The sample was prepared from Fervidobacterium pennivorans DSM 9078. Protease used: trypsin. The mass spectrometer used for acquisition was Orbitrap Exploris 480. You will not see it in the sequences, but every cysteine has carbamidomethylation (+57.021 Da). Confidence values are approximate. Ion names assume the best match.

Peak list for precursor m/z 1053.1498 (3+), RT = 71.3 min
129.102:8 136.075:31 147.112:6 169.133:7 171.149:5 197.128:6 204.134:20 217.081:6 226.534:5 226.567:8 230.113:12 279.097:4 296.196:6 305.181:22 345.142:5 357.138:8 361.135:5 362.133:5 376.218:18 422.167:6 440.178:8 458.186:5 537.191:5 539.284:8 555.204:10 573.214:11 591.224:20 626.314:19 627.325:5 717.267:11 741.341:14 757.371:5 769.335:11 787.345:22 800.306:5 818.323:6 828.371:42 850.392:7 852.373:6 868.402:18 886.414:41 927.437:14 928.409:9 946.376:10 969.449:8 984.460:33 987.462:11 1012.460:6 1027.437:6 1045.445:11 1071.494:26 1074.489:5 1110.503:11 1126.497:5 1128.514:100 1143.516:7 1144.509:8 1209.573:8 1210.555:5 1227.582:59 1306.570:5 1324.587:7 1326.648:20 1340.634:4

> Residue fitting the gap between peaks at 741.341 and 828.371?
The separation is 87.030, consistent with serine (S) at residue mass 87.032.

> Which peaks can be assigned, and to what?
147.112 y1, 204.134 y2, 305.181 y3, 376.218 y4, 539.284 y5, 626.314 y6, 741.341 y7, 828.371 y8, 927.437 y9, 984.460 y10, 1071.494 y11, 1128.514 y12, 1227.582 y13, 1326.648 y14, 591.224 b6, 787.345 b8, 886.414 b9, 987.462 b10, 1074.489 b11, 1324.587 b13, 129.102 y1-18, 1110.503 y12-18, 1209.573 y13-18, 1210.555 y13-17, 357.138 b4-18, 458.186 b5-18, 573.214 b6-18, 769.335 b8-18, 868.402 b9-18, 969.449 b10-18, 1143.516 b12-18, 1306.570 b13-18, 169.133 internal-PV-28, 197.128 internal-PV, 217.081 internal-TD, 230.113 internal-TQ, 279.097 internal-YD, 296.196 internal-PVV, 345.142 internal-DTQ, 361.135 internal-GSTD, 136.075 Y immonium, 1144.509 b12-18+i

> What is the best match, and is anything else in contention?
ETGSTDPVVTSSYYDTQVVGSGVSDSYATGK (99%)

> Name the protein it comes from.
Uncharacterized protein (Ferpe_1999, H9UEV4), residues 694 to 724.